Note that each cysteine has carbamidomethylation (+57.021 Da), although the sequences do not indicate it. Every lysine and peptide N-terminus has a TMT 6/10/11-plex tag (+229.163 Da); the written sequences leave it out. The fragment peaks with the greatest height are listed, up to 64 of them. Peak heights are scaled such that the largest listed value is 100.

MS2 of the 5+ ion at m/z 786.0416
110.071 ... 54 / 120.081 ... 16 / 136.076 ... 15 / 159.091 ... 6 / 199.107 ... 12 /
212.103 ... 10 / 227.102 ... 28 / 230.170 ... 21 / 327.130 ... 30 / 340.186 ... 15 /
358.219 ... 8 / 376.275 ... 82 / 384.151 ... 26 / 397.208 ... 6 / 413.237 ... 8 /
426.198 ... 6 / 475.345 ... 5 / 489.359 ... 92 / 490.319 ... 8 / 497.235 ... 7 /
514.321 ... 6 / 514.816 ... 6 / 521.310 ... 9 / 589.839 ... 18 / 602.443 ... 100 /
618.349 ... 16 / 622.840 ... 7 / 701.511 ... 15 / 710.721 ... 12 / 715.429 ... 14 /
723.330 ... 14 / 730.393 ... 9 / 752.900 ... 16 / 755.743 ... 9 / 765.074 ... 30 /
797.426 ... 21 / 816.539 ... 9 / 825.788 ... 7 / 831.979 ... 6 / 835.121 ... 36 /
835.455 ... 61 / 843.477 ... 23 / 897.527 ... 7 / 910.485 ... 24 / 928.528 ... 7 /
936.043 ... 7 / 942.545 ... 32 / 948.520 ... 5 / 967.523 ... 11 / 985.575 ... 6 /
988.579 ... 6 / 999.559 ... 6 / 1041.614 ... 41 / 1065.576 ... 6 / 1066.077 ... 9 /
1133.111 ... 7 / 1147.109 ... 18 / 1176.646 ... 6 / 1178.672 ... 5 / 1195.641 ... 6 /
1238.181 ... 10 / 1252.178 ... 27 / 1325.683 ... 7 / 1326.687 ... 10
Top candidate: GENLSLVVHGPGDIRLENYPIPELGPNDVLLK [99%]
Mods: only the fixed ones | Precursor mass error: -0.1 ppm | Intensity explained: 81% | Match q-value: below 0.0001 | Residues whose order the peaks leave open: G1-S5, P11-D13, I14-N18, P22-E23, L24-G25, P26-N27
Annotated peaks: 376.275: y1, 489.359: y2, 602.443: y3, 701.511: y4, 816.539: y5, 514.321: y7(2+), 730.393: b5, 843.477: b6, 942.545: b7, 1041.614: b8, 1178.672: b9, 589.839: b9(2+), 618.349: b10(2+), 752.900: b13(2+), 1065.576: b18(2+), 710.721: b18(3+), 1147.109: b19(2+), 765.074: b19(3+), 1195.641: b20(2+), 797.426: b20(3+), 1252.178: b21(2+), 835.121: b21(3+), 910.485: b23(3+), 199.107: int(PE-CO), 212.103: int(PN), 227.102: int(PE), 327.130: int(PND), 340.186: int(IPE), 384.151: int(GPND), 397.208: int(PELG), 426.198: int(PNDV), 110.071: immonium H, 136.076: immonium Y, 230.170: intact tag, 835.455: b21(3+) M+1, 1066.077: b18(2+) M+1

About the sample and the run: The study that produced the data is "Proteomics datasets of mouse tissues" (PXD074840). The sample was prepared from Mus musculus. The sample: strain: C57BL/6N; sex: male and female mixed in TMT set. The sample was digested using trypsin. Precursors were fragmented using HCD; instrument: Orbitrap Exploris 240.